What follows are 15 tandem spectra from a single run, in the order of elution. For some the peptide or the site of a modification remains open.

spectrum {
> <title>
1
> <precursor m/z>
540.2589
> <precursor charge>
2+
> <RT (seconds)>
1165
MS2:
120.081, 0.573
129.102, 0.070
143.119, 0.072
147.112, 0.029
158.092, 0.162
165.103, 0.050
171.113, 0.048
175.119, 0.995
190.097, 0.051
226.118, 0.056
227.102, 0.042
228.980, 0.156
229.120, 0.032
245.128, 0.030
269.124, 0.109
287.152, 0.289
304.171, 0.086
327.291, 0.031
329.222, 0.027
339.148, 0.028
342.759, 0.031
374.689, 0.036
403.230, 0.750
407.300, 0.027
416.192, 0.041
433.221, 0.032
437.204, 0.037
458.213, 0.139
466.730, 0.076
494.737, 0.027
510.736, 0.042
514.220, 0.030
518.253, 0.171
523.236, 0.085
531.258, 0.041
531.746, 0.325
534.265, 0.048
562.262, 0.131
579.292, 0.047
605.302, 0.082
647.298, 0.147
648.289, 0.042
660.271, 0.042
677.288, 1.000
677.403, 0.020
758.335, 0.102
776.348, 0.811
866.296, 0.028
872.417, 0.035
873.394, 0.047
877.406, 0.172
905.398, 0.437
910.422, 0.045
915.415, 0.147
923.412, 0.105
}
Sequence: FREEDVER (99%)
Modifications: none
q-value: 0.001
Ion assignments: 175.12: y1 | 403.23: y3 | 518.25: y4 | 647.30: y5 | 466.73: y7^2+ | 433.22: b3 | 562.26: b4 | 677.29: b5 | 339.15: b5^2+ | 776.35: b6 | 905.40: b7 | 158.09: y1-17 | 915.42: y7-17 | 458.21: y7-17^2+ | 287.15: b2-17 | 416.19: b3-17 | 534.27: a4 | 877.41: a7 | 531.26: precursor-18^2+ | 531.75: precursor-17^2+ | 229.12: VE internal | 120.08: imm. F

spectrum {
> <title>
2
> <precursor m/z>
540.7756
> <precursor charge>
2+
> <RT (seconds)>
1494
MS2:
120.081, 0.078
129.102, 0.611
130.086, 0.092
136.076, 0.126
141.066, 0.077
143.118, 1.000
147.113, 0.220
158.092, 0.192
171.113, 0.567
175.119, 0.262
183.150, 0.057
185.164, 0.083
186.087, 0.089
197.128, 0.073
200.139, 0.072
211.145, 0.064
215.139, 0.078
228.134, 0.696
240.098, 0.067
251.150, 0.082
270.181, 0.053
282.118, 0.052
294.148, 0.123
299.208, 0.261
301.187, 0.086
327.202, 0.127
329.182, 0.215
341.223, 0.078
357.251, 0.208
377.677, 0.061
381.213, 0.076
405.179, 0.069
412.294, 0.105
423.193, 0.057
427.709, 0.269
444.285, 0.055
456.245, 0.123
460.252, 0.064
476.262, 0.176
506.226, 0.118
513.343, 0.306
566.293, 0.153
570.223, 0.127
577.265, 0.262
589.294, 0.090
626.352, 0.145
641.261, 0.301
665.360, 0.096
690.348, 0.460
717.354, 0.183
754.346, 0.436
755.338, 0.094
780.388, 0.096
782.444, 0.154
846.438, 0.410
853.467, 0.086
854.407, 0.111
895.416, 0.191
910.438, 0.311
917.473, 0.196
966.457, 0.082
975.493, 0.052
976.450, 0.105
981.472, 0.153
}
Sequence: VAGVLAM[Oxidation]EM[Oxidation]K (99%)
Modifications: oxidation on M7 and oxidation on M9
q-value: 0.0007
Ion assignments: 147.11: y1 | 294.15: y2 | 423.19: y3 | 570.22: y4 | 641.26: y5 | 754.35: y6 | 377.68: y6^2+ | 910.44: y8 | 981.47: y9 | 171.11: b2 | 228.13: b3 | 327.20: b4 | 129.10: y1-18 | 130.09: y1-17 | 405.18: y3-18 | 506.23: y4-64 | 577.27: y5-64 | 690.35: y6-64 | 846.44: y8-64 | 917.47: y9-64 | 143.12: a2 | 200.14: a3 | 299.21: a4 | 270.18: GVL internal

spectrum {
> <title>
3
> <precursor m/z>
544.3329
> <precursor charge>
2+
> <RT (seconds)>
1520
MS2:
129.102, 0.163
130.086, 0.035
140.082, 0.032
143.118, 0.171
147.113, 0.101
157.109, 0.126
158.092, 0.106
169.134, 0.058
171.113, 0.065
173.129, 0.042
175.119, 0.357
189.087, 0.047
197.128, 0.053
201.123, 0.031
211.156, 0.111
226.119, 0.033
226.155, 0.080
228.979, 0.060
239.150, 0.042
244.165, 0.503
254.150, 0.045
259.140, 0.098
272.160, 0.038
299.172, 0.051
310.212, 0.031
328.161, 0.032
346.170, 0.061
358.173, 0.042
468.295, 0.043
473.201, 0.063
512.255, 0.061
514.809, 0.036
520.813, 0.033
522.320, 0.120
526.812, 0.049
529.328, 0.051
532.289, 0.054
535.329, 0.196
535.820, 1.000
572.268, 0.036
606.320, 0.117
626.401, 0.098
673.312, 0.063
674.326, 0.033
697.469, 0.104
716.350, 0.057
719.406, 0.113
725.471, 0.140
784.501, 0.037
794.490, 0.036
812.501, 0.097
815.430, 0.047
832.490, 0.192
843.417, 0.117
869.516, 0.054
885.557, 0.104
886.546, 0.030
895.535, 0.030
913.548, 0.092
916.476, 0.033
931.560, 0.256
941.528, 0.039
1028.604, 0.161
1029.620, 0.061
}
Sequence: RVLLGSVSTR (99%)
Modifications: none
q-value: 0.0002
Ion assignments: 175.12: y1 | 606.32: y6 | 719.41: y7 | 832.49: y8 | 931.56: y9 | 626.40: b6 | 725.47: b7 | 812.50: b8 | 913.55: b9 | 157.11: y1-18 | 158.09: y1-17 | 259.14: y2-17 | 346.17: y3-17 | 239.15: b2-17 | 794.49: b8-18 | 895.54: b9-18 | 697.47: a7 | 784.50: a8 | 885.56: a9 | 535.33: precursor-18^2+ | 535.82: precursor-17^2+ | 143.12: LG-28 internal | 171.11: LG internal | 189.09: ST internal

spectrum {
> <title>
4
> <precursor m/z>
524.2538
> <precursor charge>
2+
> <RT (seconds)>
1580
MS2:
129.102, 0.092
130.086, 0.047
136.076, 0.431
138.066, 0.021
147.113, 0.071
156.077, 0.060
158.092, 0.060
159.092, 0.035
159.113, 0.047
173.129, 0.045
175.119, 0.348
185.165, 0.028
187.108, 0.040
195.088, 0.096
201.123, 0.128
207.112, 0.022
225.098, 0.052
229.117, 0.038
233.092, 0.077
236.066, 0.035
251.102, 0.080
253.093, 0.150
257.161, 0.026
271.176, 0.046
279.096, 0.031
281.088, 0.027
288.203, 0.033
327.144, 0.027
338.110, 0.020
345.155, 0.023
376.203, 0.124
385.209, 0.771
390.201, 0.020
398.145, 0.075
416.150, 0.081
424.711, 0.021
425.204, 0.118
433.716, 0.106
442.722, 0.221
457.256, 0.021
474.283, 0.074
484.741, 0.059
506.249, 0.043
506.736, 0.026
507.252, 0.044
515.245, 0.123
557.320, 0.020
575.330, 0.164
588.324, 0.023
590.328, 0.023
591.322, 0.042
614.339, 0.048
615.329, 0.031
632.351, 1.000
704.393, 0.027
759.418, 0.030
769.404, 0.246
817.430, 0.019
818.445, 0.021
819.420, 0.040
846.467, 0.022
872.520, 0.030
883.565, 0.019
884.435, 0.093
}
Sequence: YDHGTWLR (99%)
Modifications: none
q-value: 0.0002
Ion assignments: 175.12: y1 | 288.20: y2 | 474.28: y3 | 575.33: y4 | 632.35: y5 | 769.40: y6 | 385.21: y6^2+ | 884.44: y7 | 442.72: y7^2+ | 279.10: b2 | 158.09: y1-17 | 271.18: y2-17 | 457.26: y3-17 | 557.32: y4-18 | 614.34: y5-18 | 615.33: y5-17 | 376.20: y6-18^2+ | 433.72: y7-18^2+ | 398.15: b3-18 | 251.10: a2 | 515.25: precursor-18^2+ | 195.09: HG internal | 225.10: DH-28 internal | 253.09: DH internal | 327.14: GTW-18 internal | 345.16: GTW internal | 136.08: imm. Y | 159.09: imm. W

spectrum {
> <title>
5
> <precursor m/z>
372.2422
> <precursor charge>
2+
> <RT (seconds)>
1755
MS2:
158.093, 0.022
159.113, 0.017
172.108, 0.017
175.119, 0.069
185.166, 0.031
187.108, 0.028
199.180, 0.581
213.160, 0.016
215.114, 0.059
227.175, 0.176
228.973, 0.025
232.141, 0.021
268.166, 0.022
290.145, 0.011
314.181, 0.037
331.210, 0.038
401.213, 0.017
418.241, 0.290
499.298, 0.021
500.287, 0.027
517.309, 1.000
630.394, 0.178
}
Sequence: IIVSVGR (99%)
Modifications: none
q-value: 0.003
Ion assignments: 175.12: y1 | 232.14: y2 | 331.21: y3 | 418.24: y4 | 517.31: y5 | 630.39: y6 | 227.18: b2 | 158.09: y1-17 | 215.11: y2-17 | 314.18: y3-17 | 401.21: y4-17 | 499.30: y5-18 | 500.29: y5-17 | 199.18: a2 | 159.11: VS-28 internal | 185.17: IV-28 internal | 187.11: VS internal | 213.16: IV internal

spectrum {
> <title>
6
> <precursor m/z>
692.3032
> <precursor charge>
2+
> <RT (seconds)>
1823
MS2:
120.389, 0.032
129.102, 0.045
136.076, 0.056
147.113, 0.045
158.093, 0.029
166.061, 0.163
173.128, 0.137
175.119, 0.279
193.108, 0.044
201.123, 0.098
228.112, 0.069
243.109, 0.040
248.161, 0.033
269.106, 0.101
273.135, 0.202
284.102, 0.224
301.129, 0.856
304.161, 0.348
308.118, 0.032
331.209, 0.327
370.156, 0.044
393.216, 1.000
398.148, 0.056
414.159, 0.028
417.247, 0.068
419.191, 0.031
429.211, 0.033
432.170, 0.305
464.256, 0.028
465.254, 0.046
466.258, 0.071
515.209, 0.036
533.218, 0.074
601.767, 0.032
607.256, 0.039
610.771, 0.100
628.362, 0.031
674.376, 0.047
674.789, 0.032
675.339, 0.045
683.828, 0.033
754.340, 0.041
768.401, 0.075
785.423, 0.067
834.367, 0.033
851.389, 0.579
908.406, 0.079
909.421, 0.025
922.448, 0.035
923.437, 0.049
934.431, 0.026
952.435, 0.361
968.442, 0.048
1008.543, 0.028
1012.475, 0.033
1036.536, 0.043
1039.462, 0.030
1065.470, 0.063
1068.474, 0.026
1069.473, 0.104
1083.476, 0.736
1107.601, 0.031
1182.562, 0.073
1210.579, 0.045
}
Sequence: YHMTPFSTDER (99%)
Modifications: none
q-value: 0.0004
Ion assignments: 175.12: y1 | 304.16: y2 | 419.19: y3 | 754.34: y6 | 851.39: y7 | 952.44: y8 | 1083.48: y9 | 610.77: y10^2+ | 301.13: b2 | 432.17: b3 | 533.22: b4 | 158.09: y1-17 | 834.37: y7-17 | 934.43: y8-18 | 1065.47: y9-18 | 601.77: y10-18^2+ | 414.16: b3-18 | 515.21: b4-18 | 273.14: a2 | 269.11: HM internal | 370.16: HMT internal | 136.08: imm. Y

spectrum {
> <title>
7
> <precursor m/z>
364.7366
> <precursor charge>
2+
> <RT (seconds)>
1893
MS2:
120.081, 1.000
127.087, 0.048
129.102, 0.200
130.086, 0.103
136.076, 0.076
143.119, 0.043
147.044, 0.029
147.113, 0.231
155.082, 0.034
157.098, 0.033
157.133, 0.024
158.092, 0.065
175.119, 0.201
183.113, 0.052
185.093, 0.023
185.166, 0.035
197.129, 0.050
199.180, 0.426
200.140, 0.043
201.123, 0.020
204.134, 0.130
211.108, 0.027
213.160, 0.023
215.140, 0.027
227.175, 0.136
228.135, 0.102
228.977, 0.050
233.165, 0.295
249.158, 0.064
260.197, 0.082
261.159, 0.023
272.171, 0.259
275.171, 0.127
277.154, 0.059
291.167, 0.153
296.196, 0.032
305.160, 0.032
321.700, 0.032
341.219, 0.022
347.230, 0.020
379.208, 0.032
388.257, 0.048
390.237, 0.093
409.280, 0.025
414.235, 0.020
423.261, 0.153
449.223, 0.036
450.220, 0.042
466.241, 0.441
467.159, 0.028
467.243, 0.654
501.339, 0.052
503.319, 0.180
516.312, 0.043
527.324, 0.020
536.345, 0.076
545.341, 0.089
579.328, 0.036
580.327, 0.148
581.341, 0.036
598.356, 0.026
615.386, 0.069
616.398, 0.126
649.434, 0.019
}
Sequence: LNLIAGK (90%)
Modifications: none
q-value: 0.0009
Ion assignments: 147.11: y1 | 204.13: y2 | 275.17: y3 | 388.26: y4 | 501.34: y5 | 615.39: y6 | 228.14: b2 | 341.22: b3 | 129.10: y1-18 | 130.09: y1-17 | 598.36: y6-17 | 211.11: b2-17 | 200.14: a2

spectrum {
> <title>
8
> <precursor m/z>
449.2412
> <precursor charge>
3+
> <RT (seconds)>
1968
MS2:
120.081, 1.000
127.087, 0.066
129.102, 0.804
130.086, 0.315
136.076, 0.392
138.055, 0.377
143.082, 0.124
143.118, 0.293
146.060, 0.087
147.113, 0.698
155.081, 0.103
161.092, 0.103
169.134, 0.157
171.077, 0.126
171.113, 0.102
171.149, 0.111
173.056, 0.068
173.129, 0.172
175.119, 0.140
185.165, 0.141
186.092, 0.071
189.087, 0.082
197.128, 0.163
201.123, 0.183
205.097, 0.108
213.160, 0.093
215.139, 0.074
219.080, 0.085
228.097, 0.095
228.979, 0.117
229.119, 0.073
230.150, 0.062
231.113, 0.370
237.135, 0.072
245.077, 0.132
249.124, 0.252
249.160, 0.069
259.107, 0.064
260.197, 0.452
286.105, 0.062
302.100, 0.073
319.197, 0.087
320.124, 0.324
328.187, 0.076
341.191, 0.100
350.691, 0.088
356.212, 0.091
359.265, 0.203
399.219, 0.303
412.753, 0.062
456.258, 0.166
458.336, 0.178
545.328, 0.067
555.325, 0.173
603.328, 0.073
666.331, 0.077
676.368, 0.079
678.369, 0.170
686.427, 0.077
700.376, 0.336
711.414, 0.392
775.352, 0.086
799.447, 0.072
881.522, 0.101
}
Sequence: EFSTGLGVVHTAK (99%)
Modifications: none
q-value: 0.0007
Ion assignments: 147.11: y1 | 319.20: y3 | 456.26: y4 | 555.33: y5 | 711.41: y7 | 356.21: y7^2+ | 412.75: y8^2+ | 881.52: y9 | 129.10: y1-18 | 130.09: y1-17 | 201.12: y2-17 | 259.11: b2-18 | 249.12: a2 | 120.08: imm. F

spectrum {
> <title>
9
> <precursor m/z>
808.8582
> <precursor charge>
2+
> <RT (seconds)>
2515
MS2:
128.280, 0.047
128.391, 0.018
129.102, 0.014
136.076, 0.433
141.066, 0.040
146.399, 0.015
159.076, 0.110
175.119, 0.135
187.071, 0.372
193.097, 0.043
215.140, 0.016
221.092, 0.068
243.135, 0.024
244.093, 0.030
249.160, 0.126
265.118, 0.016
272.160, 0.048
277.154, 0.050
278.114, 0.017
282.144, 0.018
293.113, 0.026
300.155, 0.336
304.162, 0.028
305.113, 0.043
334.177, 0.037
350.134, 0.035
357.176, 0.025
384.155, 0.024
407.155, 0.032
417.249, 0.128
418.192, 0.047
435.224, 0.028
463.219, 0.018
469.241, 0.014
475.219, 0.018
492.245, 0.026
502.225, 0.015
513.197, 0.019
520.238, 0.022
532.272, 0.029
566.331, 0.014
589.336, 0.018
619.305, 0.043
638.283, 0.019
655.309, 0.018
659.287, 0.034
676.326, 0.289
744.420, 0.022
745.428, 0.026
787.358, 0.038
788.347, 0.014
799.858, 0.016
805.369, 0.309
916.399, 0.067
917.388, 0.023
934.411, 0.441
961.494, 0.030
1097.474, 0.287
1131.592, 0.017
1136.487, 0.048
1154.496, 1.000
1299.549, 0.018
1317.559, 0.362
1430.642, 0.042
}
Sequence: GELYGYEEGSDLER (80%) or GELYGYEEGSDIER (20%)
I/L variants: identical fragment masses.
Ion assignments (best match): 175.12: y1 | 304.16: y2 | 417.25: y3 | 532.27: y4 | 619.31: y5 | 676.33: y6 | 805.37: y7 | 934.41: y8 | 1097.47: y9 | 1154.50: y10 | 1317.56: y11 | 659.29: y11^2+ | 1430.64: y12 | 187.07: b2 | 300.16: b3 | 463.22: b4 | 520.24: b5 | 787.36: y7-18 | 788.35: y7-17 | 916.40: y8-18 | 917.39: y8-17 | 1136.49: y10-18 | 1299.55: y11-18 | 282.14: b3-18 | 502.23: b5-18 | 159.08: a2 | 272.16: a3 | 435.22: a4 | 492.25: a5 | 799.86: precursor-18^2+ | 193.10: YG-28 internal | 215.14: EL-28 internal | 221.09: YG internal | 243.14: EL internal | 249.16: LY-28 internal | 265.12: YE-28 internal | 277.15: LY internal | 293.11: YE internal | 334.18: LYG internal | 350.13: GYE internal | 384.16: YGY internal | 513.20: YGYE internal | 136.08: imm. Y

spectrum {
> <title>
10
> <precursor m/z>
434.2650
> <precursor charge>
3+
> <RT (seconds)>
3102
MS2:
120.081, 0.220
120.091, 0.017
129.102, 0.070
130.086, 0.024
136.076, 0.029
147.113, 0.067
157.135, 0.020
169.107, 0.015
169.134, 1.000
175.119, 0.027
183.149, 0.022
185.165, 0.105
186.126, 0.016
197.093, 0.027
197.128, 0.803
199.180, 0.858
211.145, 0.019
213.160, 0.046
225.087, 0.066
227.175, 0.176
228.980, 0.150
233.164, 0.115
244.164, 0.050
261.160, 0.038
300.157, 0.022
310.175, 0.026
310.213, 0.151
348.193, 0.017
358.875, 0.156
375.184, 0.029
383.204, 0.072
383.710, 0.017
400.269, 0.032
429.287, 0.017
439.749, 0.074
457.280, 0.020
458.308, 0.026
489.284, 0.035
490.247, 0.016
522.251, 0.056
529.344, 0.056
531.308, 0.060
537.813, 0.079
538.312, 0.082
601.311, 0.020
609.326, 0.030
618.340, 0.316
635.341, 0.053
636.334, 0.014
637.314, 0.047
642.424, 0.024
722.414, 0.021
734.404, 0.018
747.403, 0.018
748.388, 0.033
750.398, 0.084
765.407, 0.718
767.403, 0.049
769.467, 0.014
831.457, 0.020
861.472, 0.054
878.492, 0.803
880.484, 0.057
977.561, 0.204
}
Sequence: IIPVIFSMRPK (99%)
Modifications: none
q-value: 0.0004
Ion assignments: 147.11: y1 | 244.16: y2 | 400.27: y3 | 531.31: y4 | 618.34: y5 | 765.41: y6 | 383.20: y6^2+ | 878.49: y7 | 439.75: y7^2+ | 977.56: y8 | 489.28: y8^2+ | 537.81: y9^2+ | 358.88: y9^3+ | 227.18: b2 | 129.10: y1-18 | 130.09: y1-17 | 601.31: y5-17 | 747.40: y6-18 | 748.39: y6-17 | 861.47: y7-17 | 199.18: a2 | 169.13: PV-28 internal | 183.15: IP-28 internal | 185.17: VI-28 internal | 197.13: PV internal | 211.15: IP internal | 213.16: VI internal | 233.16: IF-28 internal | 261.16: IF internal | 310.21: IPV internal | 348.19: IFS internal | 375.18: SMR internal | 457.28: PVIF internal | 522.25: FSMR internal | 120.08: imm. F | 538.31: y9^2+ iso1

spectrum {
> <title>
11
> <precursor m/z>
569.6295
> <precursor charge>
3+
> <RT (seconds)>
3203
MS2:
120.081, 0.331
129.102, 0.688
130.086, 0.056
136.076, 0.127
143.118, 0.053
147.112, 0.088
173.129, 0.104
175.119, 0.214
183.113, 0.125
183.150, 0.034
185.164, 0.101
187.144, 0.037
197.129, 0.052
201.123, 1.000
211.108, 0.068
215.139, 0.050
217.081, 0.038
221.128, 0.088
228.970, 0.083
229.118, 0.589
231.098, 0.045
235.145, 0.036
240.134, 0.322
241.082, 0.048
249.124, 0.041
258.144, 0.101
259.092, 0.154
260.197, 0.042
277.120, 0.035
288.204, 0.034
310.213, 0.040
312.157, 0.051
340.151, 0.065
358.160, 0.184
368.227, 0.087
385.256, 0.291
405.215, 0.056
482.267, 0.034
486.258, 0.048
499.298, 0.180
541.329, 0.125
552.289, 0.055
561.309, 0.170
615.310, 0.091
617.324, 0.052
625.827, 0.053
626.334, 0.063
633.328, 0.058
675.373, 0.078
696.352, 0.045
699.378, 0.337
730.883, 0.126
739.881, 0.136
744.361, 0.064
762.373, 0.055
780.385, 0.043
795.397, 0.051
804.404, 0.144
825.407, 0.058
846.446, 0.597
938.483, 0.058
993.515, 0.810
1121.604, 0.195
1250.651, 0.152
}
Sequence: VEEVERFFEANPIK (95%)
Modifications: none
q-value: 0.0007
Ion assignments: 147.11: y1 | 260.20: y2 | 1121.60: y9 | 561.31: y9^2+ | 1250.65: y10 | 625.83: y10^2+ | 739.88: y12^2+ | 804.40: y13^2+ | 229.12: b2 | 358.16: b3 | 129.10: y1-18 | 130.09: y1-17 | 617.32: y10-17^2+ | 730.88: y12-18^2+ | 795.40: y13-18^2+ | 211.11: b2-18 | 340.15: b3-18 | 201.12: a2 | 120.08: imm. F | 626.33: y10^2+ iso1

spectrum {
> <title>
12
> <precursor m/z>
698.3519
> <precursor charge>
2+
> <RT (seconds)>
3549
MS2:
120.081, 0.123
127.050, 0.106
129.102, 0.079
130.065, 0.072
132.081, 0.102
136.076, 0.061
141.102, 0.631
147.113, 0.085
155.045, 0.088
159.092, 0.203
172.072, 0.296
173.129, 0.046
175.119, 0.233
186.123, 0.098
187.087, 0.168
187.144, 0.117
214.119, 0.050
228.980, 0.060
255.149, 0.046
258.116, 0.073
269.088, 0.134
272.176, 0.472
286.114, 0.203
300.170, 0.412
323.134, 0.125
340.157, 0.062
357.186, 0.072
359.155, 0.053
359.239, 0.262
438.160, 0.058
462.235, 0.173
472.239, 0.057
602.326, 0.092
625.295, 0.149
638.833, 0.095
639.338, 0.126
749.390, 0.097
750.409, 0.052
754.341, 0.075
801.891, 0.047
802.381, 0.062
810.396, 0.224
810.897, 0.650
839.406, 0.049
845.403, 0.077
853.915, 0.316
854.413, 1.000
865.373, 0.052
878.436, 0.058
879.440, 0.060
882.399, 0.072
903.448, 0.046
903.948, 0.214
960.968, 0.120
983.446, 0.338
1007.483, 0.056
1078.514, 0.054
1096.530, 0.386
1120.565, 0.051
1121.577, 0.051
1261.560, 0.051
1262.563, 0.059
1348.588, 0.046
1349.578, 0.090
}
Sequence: LWLTQEYWEK (99%)
Modifications: none
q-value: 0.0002
Ion assignments: 147.11: y1 | 462.24: y3 | 625.30: y4 | 754.34: y5 | 882.40: y6 | 983.45: y7 | 1096.53: y8 | 300.17: b2 | 129.10: y1-18 | 865.37: y6-17 | 1078.51: y8-18 | 272.18: a2 | 359.16: TQE internal | 472.24: LTQE internal | 136.08: imm. Y | 159.09: imm. W

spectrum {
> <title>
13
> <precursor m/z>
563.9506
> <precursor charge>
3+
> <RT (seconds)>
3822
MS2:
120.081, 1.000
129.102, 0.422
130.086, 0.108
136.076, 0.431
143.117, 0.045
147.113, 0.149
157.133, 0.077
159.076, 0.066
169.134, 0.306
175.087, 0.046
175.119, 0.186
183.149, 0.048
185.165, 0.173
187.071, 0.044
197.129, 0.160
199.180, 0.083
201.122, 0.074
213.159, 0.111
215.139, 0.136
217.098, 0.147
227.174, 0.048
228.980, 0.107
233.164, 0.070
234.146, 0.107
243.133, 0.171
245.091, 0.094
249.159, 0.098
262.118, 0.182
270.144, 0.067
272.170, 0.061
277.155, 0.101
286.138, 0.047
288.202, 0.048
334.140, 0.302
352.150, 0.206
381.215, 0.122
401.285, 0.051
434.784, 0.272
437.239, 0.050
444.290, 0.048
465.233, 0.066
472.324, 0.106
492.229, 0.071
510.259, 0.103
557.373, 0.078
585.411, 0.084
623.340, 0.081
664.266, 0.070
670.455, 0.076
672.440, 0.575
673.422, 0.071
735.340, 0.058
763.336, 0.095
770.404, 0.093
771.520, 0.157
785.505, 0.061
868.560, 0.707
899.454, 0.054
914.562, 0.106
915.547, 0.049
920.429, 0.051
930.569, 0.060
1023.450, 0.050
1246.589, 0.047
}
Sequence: LDSKEAFEFIEFSK (99%)
Modifications: none
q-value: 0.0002
Ion assignments: 147.11: y1 | 234.15: y2 | 381.22: y3 | 510.26: y4 | 623.34: y5 | 770.40: y6 | 899.45: y7 | 1246.59: y10 | 920.43: b8 | 129.10: y1-18 | 130.09: y1-17 | 201.12: a2 | 120.08: imm. F

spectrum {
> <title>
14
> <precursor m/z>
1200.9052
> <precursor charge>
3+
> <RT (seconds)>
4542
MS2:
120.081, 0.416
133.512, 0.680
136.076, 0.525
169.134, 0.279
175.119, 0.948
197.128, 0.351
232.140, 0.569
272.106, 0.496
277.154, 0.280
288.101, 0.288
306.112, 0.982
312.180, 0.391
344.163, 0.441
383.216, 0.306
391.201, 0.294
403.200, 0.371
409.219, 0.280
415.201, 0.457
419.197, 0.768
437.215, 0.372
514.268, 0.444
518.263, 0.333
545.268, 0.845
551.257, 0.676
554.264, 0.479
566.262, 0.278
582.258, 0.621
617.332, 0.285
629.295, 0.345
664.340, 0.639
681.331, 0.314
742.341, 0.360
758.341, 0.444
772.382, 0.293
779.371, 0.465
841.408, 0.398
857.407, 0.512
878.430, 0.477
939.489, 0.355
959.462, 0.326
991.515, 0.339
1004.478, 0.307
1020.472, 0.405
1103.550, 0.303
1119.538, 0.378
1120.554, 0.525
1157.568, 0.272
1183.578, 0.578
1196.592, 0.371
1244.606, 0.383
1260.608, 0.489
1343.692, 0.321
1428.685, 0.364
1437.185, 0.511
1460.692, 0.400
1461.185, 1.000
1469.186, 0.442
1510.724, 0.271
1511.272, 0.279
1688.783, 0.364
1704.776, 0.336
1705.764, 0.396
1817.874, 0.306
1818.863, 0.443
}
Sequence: ASM[Oxidation]LYVPVMAVDEVYVIENNSPLYDEM[Oxidation]LAHR (90%)
Modifications: oxidation on M3 and oxidation on M27
Ion assignments: 175.12: y1 | 312.18: y2 | 383.22: y3 | 772.38: y6 | 1260.61: y10 | 1704.78: y14 | 1817.87: y15 | 1460.69: y25^2+ | 306.11: b3 | 419.20: b4 | 582.26: b5 | 681.33: b6 | 779.37: y13-18^2+ | 288.10: b3-18 | 518.26: b5-64 | 617.33: b6-64 | 391.20: a4 | 554.26: a5 | 136.08: imm. Y | 1461.19: y25^2+ iso1 | 1818.86: y15 iso1

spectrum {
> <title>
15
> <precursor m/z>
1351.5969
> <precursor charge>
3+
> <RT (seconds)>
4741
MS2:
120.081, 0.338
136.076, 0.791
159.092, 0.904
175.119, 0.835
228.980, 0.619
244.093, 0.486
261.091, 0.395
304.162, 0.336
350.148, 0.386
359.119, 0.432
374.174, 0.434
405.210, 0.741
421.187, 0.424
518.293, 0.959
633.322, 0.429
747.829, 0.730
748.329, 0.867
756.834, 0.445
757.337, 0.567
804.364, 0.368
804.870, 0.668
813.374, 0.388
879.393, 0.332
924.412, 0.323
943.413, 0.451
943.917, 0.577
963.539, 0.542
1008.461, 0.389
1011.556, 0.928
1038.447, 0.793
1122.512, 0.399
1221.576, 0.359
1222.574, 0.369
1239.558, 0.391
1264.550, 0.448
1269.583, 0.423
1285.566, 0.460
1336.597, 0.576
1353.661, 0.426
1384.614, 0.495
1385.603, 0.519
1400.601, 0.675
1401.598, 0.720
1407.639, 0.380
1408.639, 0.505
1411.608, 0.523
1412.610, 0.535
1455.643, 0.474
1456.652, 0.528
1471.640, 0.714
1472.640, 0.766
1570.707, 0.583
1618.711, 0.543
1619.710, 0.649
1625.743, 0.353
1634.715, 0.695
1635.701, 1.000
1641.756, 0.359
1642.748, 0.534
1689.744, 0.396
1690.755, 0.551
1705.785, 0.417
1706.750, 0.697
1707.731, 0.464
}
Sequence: NEDIDVTHNPEFTLMELYWAYADYNDIM[Oxidation]DLTER (98%)
Modifications: oxidation on M28
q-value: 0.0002
Ion assignments: 175.12: y1 | 304.16: y2 | 405.21: y3 | 518.29: y4 | 633.32: y5 | 1008.46: y8 | 1122.51: y9 | 1285.57: y10 | 1400.60: y11 | 1471.64: y12 | 1634.72: y13 | 244.09: b2 | 359.12: b3 | 924.41: b8 | 1038.45: b9 | 1264.55: b11 | 1411.61: b12 | 756.83: b13^2+ | 1625.74: b14 | 813.37: b14^2+ | 943.41: b16^2+ | 1384.61: b23^2+ | 1221.58: y10-64 | 1336.60: y11-64 | 1407.64: y12-64 | 1570.71: y13-64 | 747.83: b13-18^2+ | 748.33: b13-17^2+ | 804.36: b14-18^2+ | 804.87: b14-17^2+ | 261.09: ME internal | 350.15: YW internal | 374.17: PEF internal | 421.19: YWA internal | 120.08: imm. F | 136.08: imm. Y | 159.09: imm. W | 757.34: b13^2+ iso1 | 943.92: b16^2+ iso1 | 1222.57: y10-64 iso1 | 1401.60: y11 iso1 | 1408.64: y12-64 iso1 | 1412.61: b12 iso1 | 1472.64: y12 iso1

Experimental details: Sample details: organism: Metallosphaera javensis and Candidatus Micrarchaeota ARM-1; material: whole cells; treatment: co-culture with symbiont ARM-1. Proteins were digested with trypsin. Instrument: Orbitrap Exploris 480, HCD.